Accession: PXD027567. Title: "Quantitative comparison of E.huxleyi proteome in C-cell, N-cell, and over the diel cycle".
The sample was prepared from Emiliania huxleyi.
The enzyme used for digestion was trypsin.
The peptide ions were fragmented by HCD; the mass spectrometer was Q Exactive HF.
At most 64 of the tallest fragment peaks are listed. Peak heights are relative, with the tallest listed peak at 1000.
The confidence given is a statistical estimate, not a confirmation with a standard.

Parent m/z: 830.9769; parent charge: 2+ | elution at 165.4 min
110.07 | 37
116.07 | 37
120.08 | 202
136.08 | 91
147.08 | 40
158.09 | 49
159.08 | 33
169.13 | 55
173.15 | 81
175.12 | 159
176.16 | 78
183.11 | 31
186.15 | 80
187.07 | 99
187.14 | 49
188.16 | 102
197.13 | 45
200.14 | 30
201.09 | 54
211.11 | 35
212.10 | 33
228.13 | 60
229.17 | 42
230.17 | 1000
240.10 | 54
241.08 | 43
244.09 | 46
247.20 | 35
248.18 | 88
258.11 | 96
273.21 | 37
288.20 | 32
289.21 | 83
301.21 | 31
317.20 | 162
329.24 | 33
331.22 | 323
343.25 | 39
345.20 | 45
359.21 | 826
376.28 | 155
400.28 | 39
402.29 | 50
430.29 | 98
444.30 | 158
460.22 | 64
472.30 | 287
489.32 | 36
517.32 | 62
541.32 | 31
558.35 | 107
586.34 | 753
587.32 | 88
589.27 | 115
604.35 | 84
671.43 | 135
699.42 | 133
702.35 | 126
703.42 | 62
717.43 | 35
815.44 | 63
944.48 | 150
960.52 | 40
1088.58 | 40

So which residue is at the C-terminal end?
R, that is, arginine.

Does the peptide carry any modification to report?
Yes, it carries a TMT 6/10/11-plex tag on the N-terminus.

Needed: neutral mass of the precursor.
1659.939 Da, obtained as 2 × (m/z − 1.00728).

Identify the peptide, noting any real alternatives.
(tmt)-SLSSVQEQLATLR
Confidence: 0.99

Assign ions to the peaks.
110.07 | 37 ?
116.07 | 37 ?
120.08 | 202 ?
136.08 | 91 ?
147.08 | 40 ?
158.09 | 49 y1-NH3
159.08 | 33 ?
169.13 | 55 ?
173.15 | 81 ?
175.12 | 159 y1
176.16 | 78 ?
183.11 | 31 ?
186.15 | 80 ?
187.07 | 99 ?
187.14 | 49 ?
188.16 | 102 ?
197.13 | 45 ?
200.14 | 30 ?
201.09 | 54 ?
211.11 | 35 ?
212.10 | 33 ?
228.13 | 60 ?
229.17 | 42 ?
230.17 | 1000 whole tag
240.10 | 54 ?
241.08 | 43 ?
244.09 | 46 ?
247.20 | 35 ?
248.18 | 88 ?
258.11 | 96 ?
273.21 | 37 ?
288.20 | 32 y2
289.21 | 83 a1
301.21 | 31 ?
317.20 | 162 b1
329.24 | 33 ?
331.22 | 323 ?
343.25 | 39 ?
345.20 | 45 ?
359.21 | 826 ?
376.28 | 155 ?
400.28 | 39 ?
402.29 | 50 a2
430.29 | 98 b2
444.30 | 158 ?
460.22 | 64 ?
472.30 | 287 ?
489.32 | 36 a3
517.32 | 62 b3
541.32 | 31 ?
558.35 | 107 ?
586.34 | 753 b4-H2O
587.32 | 88 ?
589.27 | 115 ?
604.35 | 84 b4
671.43 | 135 ?
699.42 | 133 ?
702.35 | 126 ?
703.42 | 62 b5
717.43 | 35 ?
815.44 | 63 ?
944.48 | 150 ?
960.52 | 40 b7
1088.58 | 40 b8

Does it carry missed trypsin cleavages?
Count: 0.